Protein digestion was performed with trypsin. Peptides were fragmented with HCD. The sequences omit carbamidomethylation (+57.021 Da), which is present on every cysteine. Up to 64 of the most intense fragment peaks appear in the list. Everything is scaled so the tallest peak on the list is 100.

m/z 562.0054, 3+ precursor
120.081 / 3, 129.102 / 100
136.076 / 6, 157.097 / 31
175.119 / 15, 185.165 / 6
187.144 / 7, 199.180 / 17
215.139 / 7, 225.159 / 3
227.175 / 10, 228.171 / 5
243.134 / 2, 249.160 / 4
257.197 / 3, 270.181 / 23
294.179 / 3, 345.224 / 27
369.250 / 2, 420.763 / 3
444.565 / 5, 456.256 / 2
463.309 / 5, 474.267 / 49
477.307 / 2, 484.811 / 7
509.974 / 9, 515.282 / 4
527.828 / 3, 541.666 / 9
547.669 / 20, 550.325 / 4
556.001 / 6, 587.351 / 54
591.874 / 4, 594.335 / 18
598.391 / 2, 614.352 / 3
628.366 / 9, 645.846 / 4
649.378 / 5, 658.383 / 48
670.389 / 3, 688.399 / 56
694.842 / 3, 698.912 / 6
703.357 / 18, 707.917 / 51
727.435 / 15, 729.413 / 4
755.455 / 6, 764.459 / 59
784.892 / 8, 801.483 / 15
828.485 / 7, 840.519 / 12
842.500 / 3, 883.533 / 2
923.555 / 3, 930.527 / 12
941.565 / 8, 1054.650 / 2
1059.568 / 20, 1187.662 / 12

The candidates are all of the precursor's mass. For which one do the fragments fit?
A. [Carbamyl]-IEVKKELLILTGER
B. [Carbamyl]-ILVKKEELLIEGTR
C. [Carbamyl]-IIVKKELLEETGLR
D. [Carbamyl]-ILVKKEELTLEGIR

D, sequence [Carbamyl]-ILVKKEELTLEGIR.

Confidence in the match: confident
Identified fragments: a(1) = 129.102 | b(1) = 157.097 | y(1) = 175.119 | internal-LT-CO = 187.144 | internal-LT = 215.139 | internal-VK = 228.171 | internal-EL = 243.134 | internal-KK = 257.197 | b(2) = 270.181 | y(5)++ = 294.179 | y(3) = 345.224 | b(3) = 369.250 | y(4)-H2O = 456.256 | y(4) = 474.267 | y(13)+++ = 509.974 | internal-KKEE = 515.282 | prec-H2O+++ = 556.001 | y(5) = 587.351 | y(10)++ = 594.335 | y(11)-H2O++ = 649.378 | y(11)++ = 658.383 | b(11)++ = 670.389 | y(6) = 688.399 | b(12)++ = 698.912 | y(12)++ = 707.917 | b(13)++ = 755.455 | y(13)++ = 764.459 | y(7) = 801.483 | prec++ = 842.500 | b(7) = 883.533 | y(8) = 930.527 | y(9) = 1059.568 | y(10) = 1187.662